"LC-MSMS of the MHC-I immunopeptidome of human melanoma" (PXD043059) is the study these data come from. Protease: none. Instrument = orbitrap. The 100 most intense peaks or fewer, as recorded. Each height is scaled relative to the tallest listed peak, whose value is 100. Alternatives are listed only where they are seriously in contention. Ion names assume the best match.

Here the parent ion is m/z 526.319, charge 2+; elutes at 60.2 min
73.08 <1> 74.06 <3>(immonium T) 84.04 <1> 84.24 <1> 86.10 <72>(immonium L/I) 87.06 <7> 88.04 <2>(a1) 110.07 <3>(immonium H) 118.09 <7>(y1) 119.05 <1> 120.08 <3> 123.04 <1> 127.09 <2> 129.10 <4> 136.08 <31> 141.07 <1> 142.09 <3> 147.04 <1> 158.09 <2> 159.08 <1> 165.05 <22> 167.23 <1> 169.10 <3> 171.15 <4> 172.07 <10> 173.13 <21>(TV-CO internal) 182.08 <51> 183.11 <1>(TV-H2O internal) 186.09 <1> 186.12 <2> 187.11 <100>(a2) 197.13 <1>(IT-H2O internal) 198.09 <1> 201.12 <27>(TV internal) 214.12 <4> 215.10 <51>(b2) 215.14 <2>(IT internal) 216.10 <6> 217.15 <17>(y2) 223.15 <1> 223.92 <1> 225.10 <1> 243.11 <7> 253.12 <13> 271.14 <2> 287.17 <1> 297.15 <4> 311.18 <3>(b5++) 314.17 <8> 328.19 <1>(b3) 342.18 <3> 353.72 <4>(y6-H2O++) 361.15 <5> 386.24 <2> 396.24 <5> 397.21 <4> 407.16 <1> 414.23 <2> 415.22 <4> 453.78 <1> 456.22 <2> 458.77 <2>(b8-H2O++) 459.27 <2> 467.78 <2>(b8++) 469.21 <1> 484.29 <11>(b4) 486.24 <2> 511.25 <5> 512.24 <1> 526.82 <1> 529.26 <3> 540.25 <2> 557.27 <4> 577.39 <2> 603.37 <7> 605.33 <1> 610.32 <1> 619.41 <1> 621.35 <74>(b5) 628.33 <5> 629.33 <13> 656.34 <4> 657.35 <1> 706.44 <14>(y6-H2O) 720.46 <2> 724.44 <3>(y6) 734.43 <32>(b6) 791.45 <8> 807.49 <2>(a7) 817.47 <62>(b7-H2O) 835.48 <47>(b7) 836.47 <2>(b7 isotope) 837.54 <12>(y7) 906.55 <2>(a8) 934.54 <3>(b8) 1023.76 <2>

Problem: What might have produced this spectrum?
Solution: DVIRHITVV, firm, 99%